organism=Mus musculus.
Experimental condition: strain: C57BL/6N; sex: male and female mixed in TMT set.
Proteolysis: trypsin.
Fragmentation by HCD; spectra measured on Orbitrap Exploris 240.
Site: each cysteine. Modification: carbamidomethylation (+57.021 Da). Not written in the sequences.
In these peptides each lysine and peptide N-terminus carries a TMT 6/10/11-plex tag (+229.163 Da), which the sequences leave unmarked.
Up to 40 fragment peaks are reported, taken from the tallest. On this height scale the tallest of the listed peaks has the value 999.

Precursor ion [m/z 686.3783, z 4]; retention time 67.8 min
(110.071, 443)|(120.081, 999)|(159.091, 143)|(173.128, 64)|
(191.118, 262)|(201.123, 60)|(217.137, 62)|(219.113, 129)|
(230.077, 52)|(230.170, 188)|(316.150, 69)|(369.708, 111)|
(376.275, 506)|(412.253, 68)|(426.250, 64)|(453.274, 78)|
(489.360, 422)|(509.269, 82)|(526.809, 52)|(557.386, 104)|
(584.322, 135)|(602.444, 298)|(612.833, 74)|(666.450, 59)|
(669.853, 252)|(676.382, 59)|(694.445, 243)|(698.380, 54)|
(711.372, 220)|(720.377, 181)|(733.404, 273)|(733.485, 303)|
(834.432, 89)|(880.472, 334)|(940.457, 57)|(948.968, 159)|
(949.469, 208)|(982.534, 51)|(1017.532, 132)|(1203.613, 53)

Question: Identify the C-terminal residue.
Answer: Lysine (K).

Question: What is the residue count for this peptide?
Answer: 20 residues in total.

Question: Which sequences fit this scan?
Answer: IITHPNFN[+0.9840]GNTLDNDIMLIK
Chance of being right: 98%

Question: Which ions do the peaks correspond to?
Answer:
376.275 y1
489.360 y2
602.444 y3
733.485 y4
557.386 b3
694.445 b4
453.274 b6++
526.809 b7++
584.322 b8++
612.833 b9++
669.853 b10++
720.377 b11++
834.432 b13++
948.968 b15++
711.372 b11-H2O++
940.457 b15-NH3++
666.450 a4
230.077 internal DN
110.071 imm(H)
120.081 imm(F)
230.170 cleaved tag
949.469 b15++ 13C

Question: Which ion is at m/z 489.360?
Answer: m/z 489.360 is y2: the last 2 residues (IK), charge 1+.

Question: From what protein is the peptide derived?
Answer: Trypsin (P00761, Sus scrofa), residues 78 to 97.